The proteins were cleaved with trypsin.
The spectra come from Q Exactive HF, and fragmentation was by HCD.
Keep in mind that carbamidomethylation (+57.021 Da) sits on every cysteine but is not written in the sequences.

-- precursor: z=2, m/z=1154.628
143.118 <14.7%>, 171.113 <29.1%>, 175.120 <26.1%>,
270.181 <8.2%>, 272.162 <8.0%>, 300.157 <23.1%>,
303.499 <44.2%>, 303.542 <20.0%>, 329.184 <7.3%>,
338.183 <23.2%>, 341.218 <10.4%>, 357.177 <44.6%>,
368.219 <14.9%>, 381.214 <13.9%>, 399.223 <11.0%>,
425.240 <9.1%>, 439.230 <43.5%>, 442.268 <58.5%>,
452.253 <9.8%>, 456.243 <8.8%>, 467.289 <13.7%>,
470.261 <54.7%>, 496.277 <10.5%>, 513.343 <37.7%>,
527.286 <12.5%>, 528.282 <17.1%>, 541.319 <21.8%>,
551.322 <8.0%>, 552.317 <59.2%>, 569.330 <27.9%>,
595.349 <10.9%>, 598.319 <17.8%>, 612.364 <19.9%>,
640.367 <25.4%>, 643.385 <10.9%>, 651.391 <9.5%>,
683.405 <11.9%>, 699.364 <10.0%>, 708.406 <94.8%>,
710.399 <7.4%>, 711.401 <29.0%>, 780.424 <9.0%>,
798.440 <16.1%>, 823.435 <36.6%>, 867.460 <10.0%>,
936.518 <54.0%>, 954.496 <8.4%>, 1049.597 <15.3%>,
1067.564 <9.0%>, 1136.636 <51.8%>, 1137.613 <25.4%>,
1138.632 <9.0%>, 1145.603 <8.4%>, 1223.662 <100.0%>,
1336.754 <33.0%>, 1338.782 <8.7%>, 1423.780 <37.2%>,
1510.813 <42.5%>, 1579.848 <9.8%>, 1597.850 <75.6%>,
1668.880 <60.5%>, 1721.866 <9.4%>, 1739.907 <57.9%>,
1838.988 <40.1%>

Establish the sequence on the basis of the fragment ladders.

A precursor at m/z 1154.628 with charge 2+ means a neutral mass of 2307.241 Da.

y ions: C-terminus first, starting mass water plus a proton (19.018):
y1 175.120: +156.102 = R
y2 338.183: +163.063 = Y
y3 439.230: +101.047 = T
y4 552.317: +113.087 = L/I
y5 651.391: +99.074 = V
y6 708.406: +57.015 = G
y7 823.435: +115.029 = D
y8 936.518: +113.083 = L/I
y9 1049.597: +113.079 = L/I
y10 1136.636: +87.039 = S
y11 1223.662: +87.026 = S
y12 1336.754: +113.092 = L/I
y13 1423.780: +87.026 = S
y14 1510.813: +87.033 = S
y15 1597.850: +87.037 = S
y16 1668.880: +71.030 = A
y17 1739.907: +71.027 = A
y18 1838.988: +99.081 = V
What remains between the final y ion and the whole peptide (MH+)? 469.26 = an unresolved gap

b series, read from the N-terminus, starting from a proton (1.007):
b2 171.113: +170.106 = a gap (could be A + V, or G + L/I, in either order)
b3 300.157: +129.044 = E
b4 357.177: +57.020 = G
b5 470.261: +113.084 = L/I
b6 569.330: +99.069 = V
b7 640.367: +71.037 = A
b8 711.401: +71.034 = A
b9 798.440: +87.039 = S

From these steps alone: [170.106]EGLVAASSSLSSLLDGVLTYR. L = Leu or Ile.

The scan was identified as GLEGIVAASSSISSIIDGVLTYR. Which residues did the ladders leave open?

170.106: GL, 170.106 by calculation
The whole peptide comes to 2307.232 Da, against 2307.241 measured.

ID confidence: very high
Matched peaks:
a2 143.118
b2 171.113
y1 175.120
int(GIV) 270.181
a3 272.162
b3 300.157
a4 329.184
y2 338.183
int(GIVA) 341.218
b4 357.177
int(EGIV) 399.223
y3 439.230
a5 442.268
b5-H2O 452.253
b5 470.261
b6-H2O 551.322
y4 552.317
b6 569.330
b7 640.367
y5 651.391
a8 683.405
y6 708.406
b8 711.401
b9-H2O 780.424
b9 798.440
y7 823.435
b10-H2O 867.460
y8 936.518
b11-H2O 954.496
y9 1049.597
b12-H2O 1067.564
y10 1136.636
y11 1223.662
y12 1336.754
y13 1423.780
y14 1510.813
y15-H2O 1579.848
y15 1597.850
y16 1668.880
y17 1739.907
y18 1838.988